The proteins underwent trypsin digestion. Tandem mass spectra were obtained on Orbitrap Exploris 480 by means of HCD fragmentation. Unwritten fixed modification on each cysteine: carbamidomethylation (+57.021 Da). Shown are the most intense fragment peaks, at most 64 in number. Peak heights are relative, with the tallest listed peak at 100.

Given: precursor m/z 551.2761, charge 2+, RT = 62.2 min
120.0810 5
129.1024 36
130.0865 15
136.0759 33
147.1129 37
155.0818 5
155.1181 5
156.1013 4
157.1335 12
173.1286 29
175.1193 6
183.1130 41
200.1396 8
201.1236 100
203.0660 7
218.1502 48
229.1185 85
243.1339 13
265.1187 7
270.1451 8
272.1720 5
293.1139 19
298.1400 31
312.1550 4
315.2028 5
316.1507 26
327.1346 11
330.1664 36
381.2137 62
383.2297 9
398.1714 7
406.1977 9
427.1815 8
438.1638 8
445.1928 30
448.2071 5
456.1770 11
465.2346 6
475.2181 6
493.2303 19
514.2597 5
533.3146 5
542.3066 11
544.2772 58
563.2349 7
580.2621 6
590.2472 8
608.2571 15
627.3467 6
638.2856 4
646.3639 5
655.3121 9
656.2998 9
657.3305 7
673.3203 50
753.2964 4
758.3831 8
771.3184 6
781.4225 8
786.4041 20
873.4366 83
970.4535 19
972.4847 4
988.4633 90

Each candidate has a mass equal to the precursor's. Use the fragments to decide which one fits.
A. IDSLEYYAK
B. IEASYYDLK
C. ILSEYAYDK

IDSLEYYAK, option A. Matched ions (b and y): 10 for A, 3 for B and 2 for C.

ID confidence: almost certain
Ion assignments: 129.1024 = y1-18, 130.0865 = y1-17, 136.0759 = imm Y, 147.1129 = y1, 200.1396 = y2-18, 201.1236 = a2, 203.0660 = int(DS), 218.1502 = y2, 229.1185 = b2, 243.1339 = int(LE), 265.1187 = int(EY-28), 293.1139 = int(EY), 298.1400 = b3-18, 312.1550 = int(SLE-18), 316.1507 = b3, 327.1346 = int(YY), 330.1664 = int(SLE), 381.2137 = y3, 398.1714 = int(YYA), 406.1977 = int(LEY), 438.1638 = int(EYY-18), 445.1928 = int(DSLE), 456.1770 = int(EYY), 493.2303 = int(SLEY), 544.2772 = y4, 655.3121 = y5-18, 656.2998 = y5-17, 673.3203 = y5, 786.4041 = y6, 873.4366 = y7, 970.4535 = y8-18, 988.4633 = y8
Apparently also in the isolation window: KGAQEIPGLTDGNVPR, 3+, precursor 551.30. Ions: 175.1193 = y1, 272.1720 = y2, 514.2597 = b5, 542.3066 = y5, 627.3467 = b6, 657.3305 = y6, 758.3831 = y7, 781.4225 = b8